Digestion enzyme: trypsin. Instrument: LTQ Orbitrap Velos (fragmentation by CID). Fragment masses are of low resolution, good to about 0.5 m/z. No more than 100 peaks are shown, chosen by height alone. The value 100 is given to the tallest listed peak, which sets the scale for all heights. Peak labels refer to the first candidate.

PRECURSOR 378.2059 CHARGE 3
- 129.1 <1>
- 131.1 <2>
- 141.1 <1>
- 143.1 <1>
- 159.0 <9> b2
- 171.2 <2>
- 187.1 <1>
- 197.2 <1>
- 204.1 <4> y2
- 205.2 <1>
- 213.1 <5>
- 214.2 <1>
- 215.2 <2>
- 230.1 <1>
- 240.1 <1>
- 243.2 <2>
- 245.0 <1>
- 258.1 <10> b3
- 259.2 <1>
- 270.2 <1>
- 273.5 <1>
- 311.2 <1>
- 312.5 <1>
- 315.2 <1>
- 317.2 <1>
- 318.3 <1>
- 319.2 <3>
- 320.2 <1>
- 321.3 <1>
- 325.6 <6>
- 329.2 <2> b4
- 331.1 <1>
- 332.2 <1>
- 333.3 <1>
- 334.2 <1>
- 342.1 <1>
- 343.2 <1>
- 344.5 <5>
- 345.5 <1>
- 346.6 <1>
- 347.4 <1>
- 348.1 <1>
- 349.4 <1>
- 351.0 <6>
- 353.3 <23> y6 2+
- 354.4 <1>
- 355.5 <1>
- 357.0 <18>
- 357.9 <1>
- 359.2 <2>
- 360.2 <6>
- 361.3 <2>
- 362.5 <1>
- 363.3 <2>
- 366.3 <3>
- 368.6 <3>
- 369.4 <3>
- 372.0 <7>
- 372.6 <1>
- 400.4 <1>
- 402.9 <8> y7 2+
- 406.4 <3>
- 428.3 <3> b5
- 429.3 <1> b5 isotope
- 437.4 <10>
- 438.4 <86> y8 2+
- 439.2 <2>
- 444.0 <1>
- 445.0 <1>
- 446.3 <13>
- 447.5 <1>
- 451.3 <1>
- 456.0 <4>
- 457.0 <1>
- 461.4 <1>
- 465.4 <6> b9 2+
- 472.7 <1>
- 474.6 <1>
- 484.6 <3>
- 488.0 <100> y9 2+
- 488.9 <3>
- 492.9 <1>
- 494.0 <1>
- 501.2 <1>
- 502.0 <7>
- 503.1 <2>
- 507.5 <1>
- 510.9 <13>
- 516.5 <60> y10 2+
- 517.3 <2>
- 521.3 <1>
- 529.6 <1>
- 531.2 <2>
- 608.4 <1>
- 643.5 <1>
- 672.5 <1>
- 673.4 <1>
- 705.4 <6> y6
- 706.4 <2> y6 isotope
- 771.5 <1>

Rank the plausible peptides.
1) TGVAVPM[+15.9949]KEGK, probability 99%